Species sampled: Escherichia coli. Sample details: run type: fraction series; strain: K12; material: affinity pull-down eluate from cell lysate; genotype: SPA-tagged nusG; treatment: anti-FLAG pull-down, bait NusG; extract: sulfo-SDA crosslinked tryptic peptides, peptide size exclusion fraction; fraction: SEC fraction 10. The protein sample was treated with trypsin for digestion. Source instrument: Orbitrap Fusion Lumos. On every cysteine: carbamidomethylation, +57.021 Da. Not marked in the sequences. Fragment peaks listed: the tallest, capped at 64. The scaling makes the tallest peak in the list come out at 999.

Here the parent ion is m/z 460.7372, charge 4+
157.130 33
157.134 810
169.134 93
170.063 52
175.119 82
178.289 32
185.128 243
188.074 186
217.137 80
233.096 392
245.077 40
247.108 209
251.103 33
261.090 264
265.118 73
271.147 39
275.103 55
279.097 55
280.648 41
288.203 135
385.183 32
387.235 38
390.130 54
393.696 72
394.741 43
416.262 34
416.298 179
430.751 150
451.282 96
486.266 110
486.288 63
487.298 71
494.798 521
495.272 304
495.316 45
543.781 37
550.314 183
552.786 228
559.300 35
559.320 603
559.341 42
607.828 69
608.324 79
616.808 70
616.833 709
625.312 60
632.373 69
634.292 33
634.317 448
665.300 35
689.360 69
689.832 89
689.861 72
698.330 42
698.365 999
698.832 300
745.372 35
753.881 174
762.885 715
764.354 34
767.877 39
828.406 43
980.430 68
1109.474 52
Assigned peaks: 416.298 y3 +LRK; 632.373 y5 +SE; 394.741 y6²⁺ +R; 451.282 y7²⁺ +L; 494.798 y8²⁺ +S; 559.320 y9²⁺ +E; 616.833 y10²⁺ +D; 698.365 y11²⁺ +Y; 762.885 y12²⁺ +E; 828.406 y13²⁺ +M; 185.128 b2 +AL; 486.288 y8-NH3²⁺; 550.314 y9-H2O²⁺; 607.828 y10-H2O²⁺; 608.324 y10-NH3²⁺; 689.360 y11-H2O²⁺; 753.881 y12-H2O²⁺; 157.134 a2; 233.096 internal ME-CO; 245.077 internal DE; 251.103 internal YD-CO; 261.090 internal ME; 279.097 internal YD; 486.266 internal ESLR; 689.861 y11-H2O²⁺ 13C
Matches:
- ALMEYDESLRSELRK: 99%
Modifications: none
Matched intensity: 65%
Backbone bonds with an ion: 10 of 14
Protein: Small ribosomal subunit protein uS9 (rpsI, P0A7X5)
Position in protein: 86-100
Species: Escherichia coli
Measured neutral mass: 1838.920 Da
Order taken from the database: A1-L2, S11-E12, L13-K15